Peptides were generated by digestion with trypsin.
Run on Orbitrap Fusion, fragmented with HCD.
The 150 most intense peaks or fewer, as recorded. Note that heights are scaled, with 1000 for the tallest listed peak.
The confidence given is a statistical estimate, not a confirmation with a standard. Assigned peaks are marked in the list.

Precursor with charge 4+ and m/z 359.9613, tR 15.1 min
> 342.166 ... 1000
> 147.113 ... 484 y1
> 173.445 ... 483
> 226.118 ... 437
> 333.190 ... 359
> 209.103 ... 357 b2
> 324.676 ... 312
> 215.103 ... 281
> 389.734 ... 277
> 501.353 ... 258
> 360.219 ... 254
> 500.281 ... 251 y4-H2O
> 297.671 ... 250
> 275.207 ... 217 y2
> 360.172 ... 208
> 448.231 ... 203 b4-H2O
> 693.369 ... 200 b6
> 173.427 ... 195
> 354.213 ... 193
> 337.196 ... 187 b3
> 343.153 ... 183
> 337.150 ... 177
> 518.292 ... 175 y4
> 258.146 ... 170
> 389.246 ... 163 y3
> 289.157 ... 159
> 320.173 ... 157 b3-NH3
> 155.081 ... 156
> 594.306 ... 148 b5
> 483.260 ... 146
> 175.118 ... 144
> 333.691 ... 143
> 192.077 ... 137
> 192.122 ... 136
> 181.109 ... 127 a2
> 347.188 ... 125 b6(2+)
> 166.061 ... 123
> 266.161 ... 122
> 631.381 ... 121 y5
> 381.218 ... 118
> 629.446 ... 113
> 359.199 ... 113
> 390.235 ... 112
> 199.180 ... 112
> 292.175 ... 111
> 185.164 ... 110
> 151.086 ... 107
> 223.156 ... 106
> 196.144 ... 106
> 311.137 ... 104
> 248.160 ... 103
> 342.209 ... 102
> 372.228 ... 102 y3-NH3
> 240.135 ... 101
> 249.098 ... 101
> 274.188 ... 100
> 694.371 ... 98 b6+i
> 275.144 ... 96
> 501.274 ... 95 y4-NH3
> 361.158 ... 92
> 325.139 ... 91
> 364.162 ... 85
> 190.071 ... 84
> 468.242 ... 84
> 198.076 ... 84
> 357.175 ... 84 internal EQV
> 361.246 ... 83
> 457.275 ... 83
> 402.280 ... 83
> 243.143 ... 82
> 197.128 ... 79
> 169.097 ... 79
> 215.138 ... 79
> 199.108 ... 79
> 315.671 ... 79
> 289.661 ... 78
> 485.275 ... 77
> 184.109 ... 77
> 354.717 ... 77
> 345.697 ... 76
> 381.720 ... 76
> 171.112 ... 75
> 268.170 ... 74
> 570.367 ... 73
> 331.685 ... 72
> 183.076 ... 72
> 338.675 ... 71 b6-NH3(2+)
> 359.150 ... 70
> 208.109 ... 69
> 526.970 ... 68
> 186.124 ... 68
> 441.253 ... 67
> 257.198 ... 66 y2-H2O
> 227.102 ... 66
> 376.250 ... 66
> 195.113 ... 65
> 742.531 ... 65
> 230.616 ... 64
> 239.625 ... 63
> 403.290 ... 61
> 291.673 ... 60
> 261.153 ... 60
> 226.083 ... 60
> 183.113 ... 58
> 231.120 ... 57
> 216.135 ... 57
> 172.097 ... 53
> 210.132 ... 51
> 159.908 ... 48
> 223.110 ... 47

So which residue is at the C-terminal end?
Lysine (K)

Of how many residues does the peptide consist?
It contains 12 residues.

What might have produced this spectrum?
1. AHKEQVIIENKK (very high)

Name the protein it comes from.
Aldehyde-alcohol dehydrogenase (adhE_1, A0AB74Q8D4), residues 2 to 13 (shared; other genes: 3).